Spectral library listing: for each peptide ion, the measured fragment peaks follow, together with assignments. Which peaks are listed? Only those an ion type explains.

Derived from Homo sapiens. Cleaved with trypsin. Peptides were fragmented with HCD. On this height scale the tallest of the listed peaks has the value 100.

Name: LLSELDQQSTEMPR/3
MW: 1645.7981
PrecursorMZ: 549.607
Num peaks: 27
101.071 30 imm(Q)
102.055 7 imm(E)
104.053 8 imm(M)
175.119 17 y1
189.087 21 internal-ST
199.181 100 a2
217.082 47 internal-SE
227.175 45 b2
229.118 8 internal-LD
244.093 19 internal-DQ
255.145 18 y2-NH3
272.172 41 y2
312.156 10 internal-LSE-H2O
330.166 19 internal-LSE
357.177 10 internal-LDQ
403.212 41 y3
415.695 9 y7-H2O^2
425.239 11 b4-H2O
443.250 16 b4
445.193 13 internal-SELD
532.254 40 y4
633.303 51 y5
671.367 11 b6
720.335 81 y6
830.382 7 y7-H2O
831.372 11 y7-NH3
848.393 17 y7
Certainty: 0.99